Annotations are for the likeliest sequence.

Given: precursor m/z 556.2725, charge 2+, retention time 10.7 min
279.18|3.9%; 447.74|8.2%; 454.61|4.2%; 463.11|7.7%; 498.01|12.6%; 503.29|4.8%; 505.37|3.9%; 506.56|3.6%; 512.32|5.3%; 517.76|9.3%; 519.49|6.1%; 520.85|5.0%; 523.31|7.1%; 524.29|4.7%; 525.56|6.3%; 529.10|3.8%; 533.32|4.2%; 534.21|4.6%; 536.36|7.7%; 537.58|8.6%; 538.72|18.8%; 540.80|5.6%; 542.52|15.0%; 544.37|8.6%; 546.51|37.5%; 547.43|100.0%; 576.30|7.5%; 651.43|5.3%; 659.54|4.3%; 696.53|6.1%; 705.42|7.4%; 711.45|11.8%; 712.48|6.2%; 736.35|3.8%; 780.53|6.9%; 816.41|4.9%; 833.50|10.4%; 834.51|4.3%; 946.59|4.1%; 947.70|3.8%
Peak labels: 279.18 = b2, 505.37 = y4, 536.36 = b4, 547.43 = p-H2O(2+), 576.30 = y5, 705.42 = y6, 736.35 = b6, 816.41 = y7-NH3, 833.50 = y7, 834.51 = y7+i, 946.59 = y8
First choice: (+27.99)-HLQEAEQTK - 0.90
PTMs: formylation on the N-terminus | Chemical formula: C46H74N14O18 | Calculated mass: 1110.5306 Da | Mass error: -0.1 ppm | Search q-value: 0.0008 | Protein: Importin-9 (IPO9, Q96P70) | Organism: Homo sapiens | Precursor neutral mass: 1110.530 Da

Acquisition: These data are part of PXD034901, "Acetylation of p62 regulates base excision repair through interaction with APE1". Source species: Homo sapiens. Conditions of this sample: material: cells; genotype: Flag-p62 K264Q (acetylation-mimic) expression; treatment: pull-down bait Flag-p62-K264Q; extract: Flag-M2 affinity purification. The protease used was trypsin. Spectra were acquired by CID fragmentation; the instrument was LTQ Orbitrap Elite. Fragment masses are of low resolution, good to about 0.5 m/z.